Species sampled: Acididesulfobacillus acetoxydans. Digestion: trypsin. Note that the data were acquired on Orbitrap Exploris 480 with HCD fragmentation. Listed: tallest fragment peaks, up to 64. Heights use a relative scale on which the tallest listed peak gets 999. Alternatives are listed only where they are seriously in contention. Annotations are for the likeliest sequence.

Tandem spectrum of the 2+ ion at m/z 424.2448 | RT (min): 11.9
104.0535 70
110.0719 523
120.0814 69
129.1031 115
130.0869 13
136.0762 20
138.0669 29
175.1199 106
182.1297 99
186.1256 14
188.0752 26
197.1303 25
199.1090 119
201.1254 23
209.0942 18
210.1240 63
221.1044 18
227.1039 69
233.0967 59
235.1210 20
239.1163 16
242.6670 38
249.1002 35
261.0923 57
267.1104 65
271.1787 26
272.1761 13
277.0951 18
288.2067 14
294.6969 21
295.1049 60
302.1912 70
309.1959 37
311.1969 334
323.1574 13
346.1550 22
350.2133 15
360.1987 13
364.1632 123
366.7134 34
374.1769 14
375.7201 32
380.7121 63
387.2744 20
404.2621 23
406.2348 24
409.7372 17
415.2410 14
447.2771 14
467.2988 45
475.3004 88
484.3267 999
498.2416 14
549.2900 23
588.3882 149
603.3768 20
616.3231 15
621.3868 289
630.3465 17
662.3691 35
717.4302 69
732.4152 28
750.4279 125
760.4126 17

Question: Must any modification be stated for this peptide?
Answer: The answer is no.

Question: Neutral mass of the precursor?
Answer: The m/z less the proton mass (1.00728), all multiplied by 2, is 846.475 Da.

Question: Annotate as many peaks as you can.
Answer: 175.12 (y1+ +R), 288.21 (y2+ +L), 387.27 (y3+ +V), 484.33 (y4+ +P), 242.67 (y4++), 621.39 (y5+ +H), 311.20 (y5++), 750.43 (y6+ +E), 375.72 (y6++), 227.10 (b2+ +PE), 364.16 (b3+ +H), 271.18 (y2-NH3+), 467.30 (y4-NH3+), 732.42 (y6-H2O+), 366.71 (y6-H2O++), 209.09 (b2-H2O+), 346.16 (b3-H2O+), 199.11 (a2+), 415.24 (prec-H2O++), 197.13 (internal PV), 235.12 (internal HP), 239.12 (internal EH-CO), 249.10 (internal EH-H2O), 267.11 (internal EH), 447.28 (internal HPVL), 110.07 (immonium H)

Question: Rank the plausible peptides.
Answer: PEHPVLR
Assignment confidence: 0.99
Other candidates: none

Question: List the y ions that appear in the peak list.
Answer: y1, y2, y3, y4, y5 and y6.